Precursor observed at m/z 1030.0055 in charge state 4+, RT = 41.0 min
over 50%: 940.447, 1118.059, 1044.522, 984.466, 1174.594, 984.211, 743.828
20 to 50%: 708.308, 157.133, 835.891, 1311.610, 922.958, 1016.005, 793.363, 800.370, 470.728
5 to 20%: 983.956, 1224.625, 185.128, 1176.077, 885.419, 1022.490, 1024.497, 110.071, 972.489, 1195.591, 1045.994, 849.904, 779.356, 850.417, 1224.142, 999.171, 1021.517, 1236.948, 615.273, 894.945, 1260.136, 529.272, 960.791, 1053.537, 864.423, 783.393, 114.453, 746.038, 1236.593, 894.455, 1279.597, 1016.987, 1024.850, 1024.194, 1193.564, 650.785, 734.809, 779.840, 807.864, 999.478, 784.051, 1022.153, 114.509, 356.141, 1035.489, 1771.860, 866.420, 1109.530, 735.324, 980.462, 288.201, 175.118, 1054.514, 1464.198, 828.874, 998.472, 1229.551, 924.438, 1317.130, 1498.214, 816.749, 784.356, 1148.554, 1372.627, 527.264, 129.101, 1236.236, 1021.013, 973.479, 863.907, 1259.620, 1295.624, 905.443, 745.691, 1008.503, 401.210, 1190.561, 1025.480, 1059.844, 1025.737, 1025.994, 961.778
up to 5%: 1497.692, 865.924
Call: ALPEETIRAC(pam)EEADAVLFGSVGGPKWEHLPANEQPER - 0.30; else none of these - 0.70
Measured neutral mass: 4115.993 Da
Assignments: 110.07 -> immonium H, 157.13 -> a2, 175.12 -> y1, 185.13 -> b2, 401.21 -> y3, 470.73 -> y8^2, 527.26 -> y9^2, 529.27 -> y4, 745.69 -> y20^3, 783.39 -> y21^3, 800.37 -> b14^2, 835.89 -> b15^2, 865.92 -> y14^2, 866.42 -> y14^2 M+1, 885.42 -> b16^2, 894.46 -> y15^2, 922.96 -> y16^2, 940.45 -> y8, 972.49 -> y17^2, 1016.01 -> y18^2, 1022.15 -> b28^3, 1022.49 -> b28^3 M+1, 1025.74 -> precursor-17^4, 1025.99 -> precursor-17^4 M+1, 1035.49 -> b19-17^2, 1044.52 -> y19^2, 1053.54 -> y9, 1059.84 -> b29^3, 1109.53 -> y20-17^2, 1118.06 -> y20^2, 1174.59 -> y21^2, 1224.14 -> y22^2, 1311.61 -> y35^3, 1464.20 -> b27^2

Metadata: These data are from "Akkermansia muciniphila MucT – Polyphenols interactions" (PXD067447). The sample analysed here came from Akkermansia muciniphila ATCC BAA-835. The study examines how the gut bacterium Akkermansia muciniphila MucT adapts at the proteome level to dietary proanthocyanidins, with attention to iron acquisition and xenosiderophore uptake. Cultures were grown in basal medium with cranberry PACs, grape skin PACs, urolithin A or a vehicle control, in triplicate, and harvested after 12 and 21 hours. enzyme=trypsin. Note that the data were acquired on Orbitrap Exploris 480 with HCD fragmentation.